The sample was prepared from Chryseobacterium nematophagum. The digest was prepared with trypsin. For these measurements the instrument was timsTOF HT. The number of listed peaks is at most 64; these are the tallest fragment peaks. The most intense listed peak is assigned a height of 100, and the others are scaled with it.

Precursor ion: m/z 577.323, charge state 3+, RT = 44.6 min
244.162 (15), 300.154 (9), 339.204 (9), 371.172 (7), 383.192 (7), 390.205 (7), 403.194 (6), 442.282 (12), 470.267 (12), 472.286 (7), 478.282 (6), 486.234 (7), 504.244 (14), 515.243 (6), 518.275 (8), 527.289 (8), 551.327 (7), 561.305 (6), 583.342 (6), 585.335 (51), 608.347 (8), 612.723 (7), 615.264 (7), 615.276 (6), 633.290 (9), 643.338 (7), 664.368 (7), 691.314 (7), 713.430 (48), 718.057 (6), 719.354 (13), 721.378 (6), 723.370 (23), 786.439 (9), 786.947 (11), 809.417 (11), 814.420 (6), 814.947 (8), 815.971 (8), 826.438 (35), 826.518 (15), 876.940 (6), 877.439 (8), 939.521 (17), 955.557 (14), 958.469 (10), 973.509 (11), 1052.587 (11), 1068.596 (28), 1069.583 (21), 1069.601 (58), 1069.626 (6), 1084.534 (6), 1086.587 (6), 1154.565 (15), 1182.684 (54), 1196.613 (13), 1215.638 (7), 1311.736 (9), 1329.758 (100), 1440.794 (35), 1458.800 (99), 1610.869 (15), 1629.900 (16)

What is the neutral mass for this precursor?
It comes to 1728.947 Da, via (m/z − 1.00728) × 3.

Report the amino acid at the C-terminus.
Lysine, K.

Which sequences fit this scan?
{"TGLEFINEIKGGNIPK": "almost certain"}

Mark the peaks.
1329.758 -> y(12) | 1458.800 -> y(13) | 1069.601 -> y(10) | 1182.684 -> y(11) | 585.335 -> y(6) | 713.430 -> y(7) | 1440.794 -> y(13)-H2O | 826.518 -> y(8) | 1610.869 -> y(15)-H2O | 244.162 -> y(2) | 504.244 -> int EFIN | 955.557 -> y(9) | 1052.587 -> y(10)-NH3 | 786.947 -> y(14)++ M+1 | 1311.736 -> y(12)-H2O | 300.154 -> int GLE | 786.439 -> y(14)++ | 814.947 -> y(15)++ | 390.205 -> int LEF | 643.338 -> b(6)-H2O | 383.192 -> b(4)-H2O | 721.378 -> y(13)-NH3++ | 478.282 -> y(9)++ | 583.342 -> y(11)-NH3++

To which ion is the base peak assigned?
Assignment for m/z 1329.758: y(12), i.e. the last 12 residues (FINEIKGGNIPK), charge 1+.

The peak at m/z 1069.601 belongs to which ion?
It is y(10) at m/z 1069.601: the last 10 residues (NEIKGGNIPK), charge 1+.